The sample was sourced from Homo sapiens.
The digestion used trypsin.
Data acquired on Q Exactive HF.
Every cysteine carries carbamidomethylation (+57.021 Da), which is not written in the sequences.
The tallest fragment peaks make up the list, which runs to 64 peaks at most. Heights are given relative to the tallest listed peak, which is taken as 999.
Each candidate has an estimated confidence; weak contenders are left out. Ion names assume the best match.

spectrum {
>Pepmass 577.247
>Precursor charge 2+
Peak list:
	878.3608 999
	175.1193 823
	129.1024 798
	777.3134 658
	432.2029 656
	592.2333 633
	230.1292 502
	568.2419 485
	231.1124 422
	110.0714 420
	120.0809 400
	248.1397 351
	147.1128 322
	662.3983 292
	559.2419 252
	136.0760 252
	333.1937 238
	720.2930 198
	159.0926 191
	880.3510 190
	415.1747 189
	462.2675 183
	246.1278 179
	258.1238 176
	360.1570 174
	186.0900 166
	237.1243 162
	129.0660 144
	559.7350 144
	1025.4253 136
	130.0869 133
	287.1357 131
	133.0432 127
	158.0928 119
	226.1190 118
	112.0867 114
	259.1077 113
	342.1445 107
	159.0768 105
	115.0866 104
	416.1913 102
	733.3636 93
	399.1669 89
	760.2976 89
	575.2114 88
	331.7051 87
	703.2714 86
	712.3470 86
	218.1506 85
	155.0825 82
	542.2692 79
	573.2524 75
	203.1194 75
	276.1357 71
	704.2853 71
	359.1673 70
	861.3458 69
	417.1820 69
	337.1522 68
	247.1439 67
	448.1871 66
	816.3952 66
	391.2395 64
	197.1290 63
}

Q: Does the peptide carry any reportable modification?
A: None to report.

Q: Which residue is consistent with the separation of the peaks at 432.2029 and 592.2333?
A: A difference of 160.0304 is observed; it matches cysteine (C) with carbamidomethylation, residue mass 160.0306.

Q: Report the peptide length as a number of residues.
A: Its length is 9 residues.

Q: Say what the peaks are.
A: 175.1193 (y1) | 432.2029 (y3) | 592.2333 (y4) | 720.2930 (y5) | 777.3134 (y6) | 878.3608 (y7) | 1025.4253 (y8) | 276.1357 (b2) | 158.0928 (y1-NH3) | 415.1747 (y3-NH3) | 575.2114 (y4-NH3) | 703.2714 (y5-NH3) | 258.1238 (b2-H2O) | 259.1077 (b2-NH3) | 359.1673 (b3-H2O) | 360.1570 (b3-NH3) | 416.1913 (b4-H2O) | 417.1820 (b4-NH3) | 704.2853 (b6-H2O) | 248.1397 (a2) | 568.2419 (prec-H2O++) | 159.0768 (internal-TG) | 287.1357 (internal-TGQ) | 112.0867 (imm R-NH3) | 120.0809 (imm F) | 133.0432 (imm C(cam))

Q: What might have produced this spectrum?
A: QFTGQCPCR - 99%

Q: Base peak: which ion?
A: It is y7 at m/z 878.3608: the last 7 residues (TGQCPCR), charge 1+.

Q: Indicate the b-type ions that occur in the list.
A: b2.

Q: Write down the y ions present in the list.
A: y1, y3, y4, y5, y6, y7 and y8.